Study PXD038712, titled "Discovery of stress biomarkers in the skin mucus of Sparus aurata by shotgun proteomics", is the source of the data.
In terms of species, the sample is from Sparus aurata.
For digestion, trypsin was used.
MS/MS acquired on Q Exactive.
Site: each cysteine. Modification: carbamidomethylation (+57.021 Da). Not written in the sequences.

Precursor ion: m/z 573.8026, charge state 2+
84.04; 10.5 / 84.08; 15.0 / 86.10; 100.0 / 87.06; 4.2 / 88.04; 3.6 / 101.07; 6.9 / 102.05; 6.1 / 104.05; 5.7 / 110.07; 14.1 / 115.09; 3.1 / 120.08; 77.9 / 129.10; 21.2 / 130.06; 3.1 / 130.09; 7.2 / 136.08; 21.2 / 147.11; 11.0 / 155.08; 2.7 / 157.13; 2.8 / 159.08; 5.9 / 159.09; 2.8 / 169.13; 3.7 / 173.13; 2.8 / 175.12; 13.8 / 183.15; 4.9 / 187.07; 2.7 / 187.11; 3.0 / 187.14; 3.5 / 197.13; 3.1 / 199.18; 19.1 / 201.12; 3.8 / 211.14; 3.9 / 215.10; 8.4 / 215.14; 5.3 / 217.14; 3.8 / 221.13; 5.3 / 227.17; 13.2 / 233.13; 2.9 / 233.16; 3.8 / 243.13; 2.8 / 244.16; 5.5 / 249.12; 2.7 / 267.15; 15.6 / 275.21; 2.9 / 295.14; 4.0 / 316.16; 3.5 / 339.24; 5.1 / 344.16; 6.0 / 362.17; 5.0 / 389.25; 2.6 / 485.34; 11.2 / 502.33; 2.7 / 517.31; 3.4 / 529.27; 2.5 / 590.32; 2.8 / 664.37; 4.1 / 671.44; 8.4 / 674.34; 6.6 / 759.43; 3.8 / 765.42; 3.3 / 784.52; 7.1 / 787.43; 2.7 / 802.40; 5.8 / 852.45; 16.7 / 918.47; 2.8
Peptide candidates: {"FFSTFTQLR": "confident"}
Modifications: none; Theoretical neutral mass: 1145.5869 Da; Error: +3.2 ppm; Share of listed intensity explained: 46%; Cleavages seen: 5 of 8; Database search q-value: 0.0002; Organism: Sparus aurata; Observed mass: 1145.591 Da
Peak labels: imm Q-NH3 (84.04) | imm L/I (86.10) | imm Q (101.07) | imm F (120.08) | y1 (175.12) | TF-CO internal (221.13) | TF internal (249.12) | a2 (267.15) | b2 (295.14) | y4 (517.31) | y5 (664.37) | y6 (765.42) | y7 (852.45)